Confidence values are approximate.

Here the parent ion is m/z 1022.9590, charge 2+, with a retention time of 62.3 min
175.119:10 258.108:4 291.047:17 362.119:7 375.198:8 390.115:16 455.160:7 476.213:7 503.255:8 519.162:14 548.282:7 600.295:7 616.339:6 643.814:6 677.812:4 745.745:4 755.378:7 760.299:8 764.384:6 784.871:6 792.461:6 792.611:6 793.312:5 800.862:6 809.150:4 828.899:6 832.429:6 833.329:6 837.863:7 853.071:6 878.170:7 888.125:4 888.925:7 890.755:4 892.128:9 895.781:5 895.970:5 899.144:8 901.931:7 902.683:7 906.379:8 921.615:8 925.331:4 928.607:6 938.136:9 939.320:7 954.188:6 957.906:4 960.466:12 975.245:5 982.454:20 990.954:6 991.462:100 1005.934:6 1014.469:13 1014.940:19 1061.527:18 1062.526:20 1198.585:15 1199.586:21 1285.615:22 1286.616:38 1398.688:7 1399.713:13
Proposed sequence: C[Pyro-carbamidomethyl]M[Oxidation]VEQLSHTENTLQAER 0.90
Modified residues: cyclised carbamidomethylation on C1 and oxidation on M2
Monoisotopic mass: 2043.8990 Da
Share of listed intensity explained: 34%
Bond coverage: 12 of 16
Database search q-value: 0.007
Species: Mus musculus
Precursor neutral mass: 2043.903 Da
Residues whose order the peaks leave open: C1-M2, E10-T12, A15-E16
Fragment annotation: 175.119 y1, 291.047 b2, 362.119 a3, 375.198 y3, 390.115 b3, 455.160 b4-64, 503.255 y4, 519.162 b4, 616.339 y5, 755.378 y13-17^2+, 760.299 b6, 960.466 y8, 990.954 precursor-64^2+, 1061.527 y9, 1062.526 y9 M+1, 1198.585 y10, 1199.586 y10 M+1, 1285.615 y11, 1398.688 y12

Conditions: Species listed for the study: Homo sapiens and Mus musculus. Protein digestion was performed with trypsin. Precursors were fragmented using HCD; instrument: Q Exactive.